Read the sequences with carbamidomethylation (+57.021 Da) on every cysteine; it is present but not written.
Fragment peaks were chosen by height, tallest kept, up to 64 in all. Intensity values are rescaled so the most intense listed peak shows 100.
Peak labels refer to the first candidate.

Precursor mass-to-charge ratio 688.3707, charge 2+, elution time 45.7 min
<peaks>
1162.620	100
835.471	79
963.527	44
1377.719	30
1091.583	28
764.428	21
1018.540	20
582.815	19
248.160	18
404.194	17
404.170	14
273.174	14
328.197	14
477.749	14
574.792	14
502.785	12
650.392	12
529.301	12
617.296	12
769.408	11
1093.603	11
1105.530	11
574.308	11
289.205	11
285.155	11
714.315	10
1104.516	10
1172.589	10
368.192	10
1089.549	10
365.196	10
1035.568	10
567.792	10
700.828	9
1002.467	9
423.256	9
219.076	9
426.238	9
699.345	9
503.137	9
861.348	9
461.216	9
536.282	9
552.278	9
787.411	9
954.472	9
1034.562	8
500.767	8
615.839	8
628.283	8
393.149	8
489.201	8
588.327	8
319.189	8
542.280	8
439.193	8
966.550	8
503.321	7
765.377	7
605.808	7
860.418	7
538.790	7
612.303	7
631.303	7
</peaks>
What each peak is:
mz,ion
248.160,y2 +TK
503.321,y5 +ALA
650.392,y6 +F
764.428,y7 +N
835.471,y8 +A
963.527,y9 +Q
1034.562,y10 +A
1091.583,y11 +G
1162.620,y12 +A
285.155,b3 +NVA
612.303,b7
404.194,internal ANFA
461.216,internal QANF
1035.568,y10 13C
Matches:
  NVAGAQANFALATK, 0.99
Modified residues: none | Formula: C60H98N18O19 | Monoisotopic mass: 1374.7256 Da | Precursor error: +0.9 ppm | Order taken from the database: N1-V2, A10-A12, T13-K14

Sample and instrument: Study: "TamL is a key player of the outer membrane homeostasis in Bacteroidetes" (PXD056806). The specimen is from Flavobacterium johnsoniae. Conditions of this sample: medium: CYE medium. The protease here was trypsin. Instrument for these spectra: timsTOF Pro.